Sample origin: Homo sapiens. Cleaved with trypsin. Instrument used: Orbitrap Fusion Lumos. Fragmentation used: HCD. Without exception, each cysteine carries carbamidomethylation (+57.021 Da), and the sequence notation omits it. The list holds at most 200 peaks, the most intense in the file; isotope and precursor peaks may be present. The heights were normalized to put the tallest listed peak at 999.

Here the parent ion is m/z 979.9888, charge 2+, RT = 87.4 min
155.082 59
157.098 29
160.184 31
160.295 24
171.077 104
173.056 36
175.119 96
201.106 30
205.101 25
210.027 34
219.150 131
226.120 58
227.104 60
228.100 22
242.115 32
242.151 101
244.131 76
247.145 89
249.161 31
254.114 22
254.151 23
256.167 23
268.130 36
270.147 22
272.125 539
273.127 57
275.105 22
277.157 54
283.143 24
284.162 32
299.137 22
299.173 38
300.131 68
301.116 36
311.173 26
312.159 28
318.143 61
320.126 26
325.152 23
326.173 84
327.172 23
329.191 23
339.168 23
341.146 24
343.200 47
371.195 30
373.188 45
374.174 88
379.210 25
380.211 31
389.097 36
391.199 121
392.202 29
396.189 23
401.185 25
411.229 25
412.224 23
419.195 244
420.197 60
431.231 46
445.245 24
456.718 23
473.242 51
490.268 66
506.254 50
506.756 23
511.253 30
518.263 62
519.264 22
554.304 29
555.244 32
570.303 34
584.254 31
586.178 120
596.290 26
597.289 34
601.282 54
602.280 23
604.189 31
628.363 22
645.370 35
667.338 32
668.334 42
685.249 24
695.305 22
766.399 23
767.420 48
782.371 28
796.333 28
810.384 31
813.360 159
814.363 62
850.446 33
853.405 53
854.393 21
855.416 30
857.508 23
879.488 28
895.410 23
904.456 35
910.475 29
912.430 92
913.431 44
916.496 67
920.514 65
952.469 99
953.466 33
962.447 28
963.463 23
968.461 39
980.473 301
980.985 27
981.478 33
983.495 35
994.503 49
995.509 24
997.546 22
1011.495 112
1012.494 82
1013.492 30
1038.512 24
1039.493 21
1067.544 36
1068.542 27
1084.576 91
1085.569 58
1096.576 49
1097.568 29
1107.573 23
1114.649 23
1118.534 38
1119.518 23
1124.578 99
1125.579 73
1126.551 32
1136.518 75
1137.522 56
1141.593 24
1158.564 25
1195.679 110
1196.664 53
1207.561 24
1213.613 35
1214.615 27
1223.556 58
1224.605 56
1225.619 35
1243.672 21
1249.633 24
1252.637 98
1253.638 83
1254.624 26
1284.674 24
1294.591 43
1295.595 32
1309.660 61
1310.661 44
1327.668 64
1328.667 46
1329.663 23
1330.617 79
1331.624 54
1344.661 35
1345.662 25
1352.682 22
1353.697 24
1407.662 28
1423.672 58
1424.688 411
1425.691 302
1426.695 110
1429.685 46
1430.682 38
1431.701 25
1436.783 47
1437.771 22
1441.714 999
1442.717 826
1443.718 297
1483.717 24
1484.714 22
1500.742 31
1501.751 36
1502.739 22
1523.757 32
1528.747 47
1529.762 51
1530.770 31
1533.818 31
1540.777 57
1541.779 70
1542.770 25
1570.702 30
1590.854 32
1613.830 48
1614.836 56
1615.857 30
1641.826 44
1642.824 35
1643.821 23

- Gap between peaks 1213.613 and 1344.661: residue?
  The residue mass of methionine (M) is 131.040, which matches the gap of 131.048.

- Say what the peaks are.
  - 173.056: b2
- 219.150: int VF-CO
- 242.151: int LQ
- 244.131: a3
- 247.145: int VF
- 254.114: b3-H2O
- 272.125: b3
- 273.127: b3 13C
- 299.173: int LQG
- 300.131: y3-H2O
- 301.116: y3-NH3
- 318.143: y3
- 391.199: a4
- 392.202: a4 13C
- 401.185: b4-H2O
- 419.195: b4
- 420.197: b4 13C
- 431.231: y4
- 490.268: y9-H2O(2+)
- 518.263: b5
- 519.264: b5 13C
- 601.282: int PMESR
- 602.280: int PMESR 13C
- 997.546: y9
- 1067.544: y10-NH3
- 1068.542: y10-NH3 13C
- 1084.576: y10
- 1118.534: b10
- 1213.613: y11
- 1214.615: y11 13C
- 1330.617: b12
- 1331.624: b12 13C
- 1344.661: y12
- 1345.662: y12 13C
- 1424.688: y13-NH3
- 1425.691: y13-NH3 13C
- 1426.695: y13-NH3 13C2
- 1429.685: b13
- 1430.682: b13 13C
- 1441.714: y13
- 1442.717: y13 13C
- 1443.718: y13 13C2
- 1523.757: y14-NH3
- 1528.747: b14
- 1529.762: b14 13C
- 1530.770: b14 13C2
- 1540.777: y14
- 1541.779: y14 13C
- 1542.770: y14 13C2
- 1641.826: b15
- 1642.824: b15 13C
- 1643.821: b15 13C2

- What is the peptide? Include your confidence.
    GDVFVPMESRPDVVLQGN [firm]

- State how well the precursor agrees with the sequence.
  From the calculated m/z, 979.9857, an error of +3.2 ppm follows.

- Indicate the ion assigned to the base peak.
  The signal at m/z 1441.714 is annotated y13: the last 13 residues (PMESRPDVVLQGN), charge 1+.

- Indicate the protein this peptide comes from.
  Laminin subunit alpha-5 (LAMA5, O15230), residues 1723 to 1740.

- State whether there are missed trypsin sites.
  No missed cleavages.